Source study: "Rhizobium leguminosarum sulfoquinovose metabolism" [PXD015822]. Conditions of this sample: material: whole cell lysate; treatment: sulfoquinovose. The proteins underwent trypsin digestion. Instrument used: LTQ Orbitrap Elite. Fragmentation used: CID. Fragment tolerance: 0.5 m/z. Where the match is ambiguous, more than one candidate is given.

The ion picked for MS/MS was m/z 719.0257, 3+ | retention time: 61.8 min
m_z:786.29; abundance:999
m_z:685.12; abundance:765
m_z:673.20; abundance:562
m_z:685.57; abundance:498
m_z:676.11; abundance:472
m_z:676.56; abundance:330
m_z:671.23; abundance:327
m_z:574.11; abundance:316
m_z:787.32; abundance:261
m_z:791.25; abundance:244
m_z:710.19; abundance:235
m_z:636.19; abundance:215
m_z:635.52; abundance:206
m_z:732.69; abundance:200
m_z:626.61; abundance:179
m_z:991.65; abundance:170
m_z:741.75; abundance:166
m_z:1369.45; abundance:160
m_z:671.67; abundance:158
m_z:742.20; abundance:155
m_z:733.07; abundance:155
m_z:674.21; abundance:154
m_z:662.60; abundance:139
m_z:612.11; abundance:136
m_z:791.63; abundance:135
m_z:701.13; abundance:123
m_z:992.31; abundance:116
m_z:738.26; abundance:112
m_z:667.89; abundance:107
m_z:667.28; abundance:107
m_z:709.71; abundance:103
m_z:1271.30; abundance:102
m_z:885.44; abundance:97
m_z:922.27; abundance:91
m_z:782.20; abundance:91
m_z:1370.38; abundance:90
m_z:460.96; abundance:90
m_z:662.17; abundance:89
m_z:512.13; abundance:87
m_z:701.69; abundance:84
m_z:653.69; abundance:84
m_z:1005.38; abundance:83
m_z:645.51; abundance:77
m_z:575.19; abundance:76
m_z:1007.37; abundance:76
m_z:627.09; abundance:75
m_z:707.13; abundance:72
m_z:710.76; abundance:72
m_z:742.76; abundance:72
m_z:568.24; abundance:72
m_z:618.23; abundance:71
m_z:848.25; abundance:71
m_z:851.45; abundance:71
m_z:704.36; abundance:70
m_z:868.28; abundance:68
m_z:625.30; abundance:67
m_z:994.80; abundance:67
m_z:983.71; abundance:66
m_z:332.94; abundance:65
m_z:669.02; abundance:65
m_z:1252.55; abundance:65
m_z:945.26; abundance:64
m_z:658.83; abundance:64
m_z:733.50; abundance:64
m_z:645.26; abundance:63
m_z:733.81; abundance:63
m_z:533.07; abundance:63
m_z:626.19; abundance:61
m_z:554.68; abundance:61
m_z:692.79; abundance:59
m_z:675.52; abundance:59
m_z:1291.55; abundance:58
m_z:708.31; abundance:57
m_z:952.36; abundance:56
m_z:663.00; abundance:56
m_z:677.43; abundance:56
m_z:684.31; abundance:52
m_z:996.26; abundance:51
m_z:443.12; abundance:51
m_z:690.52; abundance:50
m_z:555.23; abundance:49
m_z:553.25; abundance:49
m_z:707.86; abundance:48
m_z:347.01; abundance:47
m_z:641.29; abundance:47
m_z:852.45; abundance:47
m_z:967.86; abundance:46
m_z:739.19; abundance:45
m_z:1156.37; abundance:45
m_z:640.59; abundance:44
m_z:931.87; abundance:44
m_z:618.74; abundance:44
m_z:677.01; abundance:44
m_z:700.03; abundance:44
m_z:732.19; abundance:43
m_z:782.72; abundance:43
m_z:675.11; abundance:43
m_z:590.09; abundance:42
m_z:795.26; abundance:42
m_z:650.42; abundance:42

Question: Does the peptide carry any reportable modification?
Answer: Negative.

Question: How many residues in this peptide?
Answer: The peptide is 20 residues long.

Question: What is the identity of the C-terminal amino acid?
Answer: The residue is lysine (K).

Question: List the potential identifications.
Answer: ATFTPHVDDGDNVIVINAEK
Certainty: 99%

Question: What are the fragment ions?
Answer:
- 347.01: y3
- 460.96: y4
- 512.13: b10-H2O(2+)
- 574.11: y5
- 575.19: y5 iso1
- 626.61: b12-H2O(2+)
- 636.19: b12(2+)
- 673.20: y6
- 674.21: y6 iso1
- 676.11: b13-H2O(2+)
- 685.12: b13(2+)
- 701.13: y13(2+)
- 732.69: b14-H2O(2+)
- 741.75: b14(2+) or y14-H2O(2+)
- 782.20: b15-H2O(2+)
- 786.29: y7
- 787.32: y7 iso1
- 791.25: b15(2+)
- 885.44: y8
- 991.65: y18(2+)
- 1005.38: b19(2+)
- 1156.37: b11
- 1369.45: b13
- 1370.38: b13 iso1

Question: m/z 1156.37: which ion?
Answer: That's b11 at m/z 1156.37, in other words the first 11 residues (ATFTPHVDDGD), charge 1+.

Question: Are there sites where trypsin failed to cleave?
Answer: It has none.